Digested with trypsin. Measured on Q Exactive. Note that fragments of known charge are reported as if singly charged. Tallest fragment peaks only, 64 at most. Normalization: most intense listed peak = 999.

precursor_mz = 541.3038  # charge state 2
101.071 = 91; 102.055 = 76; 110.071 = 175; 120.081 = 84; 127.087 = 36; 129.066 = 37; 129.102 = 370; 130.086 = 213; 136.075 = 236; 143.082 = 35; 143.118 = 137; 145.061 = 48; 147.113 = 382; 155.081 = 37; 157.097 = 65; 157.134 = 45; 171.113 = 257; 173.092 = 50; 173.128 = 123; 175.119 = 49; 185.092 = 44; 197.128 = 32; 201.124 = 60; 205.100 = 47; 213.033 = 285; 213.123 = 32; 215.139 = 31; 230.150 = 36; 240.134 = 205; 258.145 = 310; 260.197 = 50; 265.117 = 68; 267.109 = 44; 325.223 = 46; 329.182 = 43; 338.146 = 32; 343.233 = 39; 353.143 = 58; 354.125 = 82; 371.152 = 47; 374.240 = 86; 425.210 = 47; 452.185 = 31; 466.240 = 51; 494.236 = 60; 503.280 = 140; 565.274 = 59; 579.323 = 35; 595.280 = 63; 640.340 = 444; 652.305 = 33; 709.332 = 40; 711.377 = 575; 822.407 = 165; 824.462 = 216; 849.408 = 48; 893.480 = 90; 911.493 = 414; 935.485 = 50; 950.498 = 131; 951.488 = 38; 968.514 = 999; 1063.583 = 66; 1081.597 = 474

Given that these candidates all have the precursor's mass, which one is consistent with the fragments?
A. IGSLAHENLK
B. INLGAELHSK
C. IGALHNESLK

Choose A, IGSLAHENLK.

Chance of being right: 99%
Ion assignments: 102.055 [Imm-E]; 110.071 [Imm-H]; 129.102 [y(1)-H2O]; 130.086 [y(1)-NH3]; 143.118 [a(2)]; 145.061 [int GS]; 147.113 [y(1)]; 171.113 [b(2)]; 173.128 [int SL-CO]; 201.124 [int SL]; 230.150 [a(3)]; 240.134 [b(3)-H2O]; 258.145 [b(3)]; 260.197 [y(2)]; 267.109 [int HE]; 329.182 [int GSLA]; 338.146 [int AHE]; 374.240 [y(3)]; 452.185 [int AHEN]; 494.236 [int HENL]; 503.280 [y(4)]; 579.323 [b(6)]; 640.340 [y(5)]; 711.377 [y(6)]; 822.407 [b(8)]; 824.462 [y(7)]; 893.480 [y(8)-H2O]; 911.493 [y(8)]; 935.485 [b(9)]; 950.498 [y(9)-H2O]; 951.488 [y(9)-NH3]; 968.514 [y(9)]; 1081.597 [prec]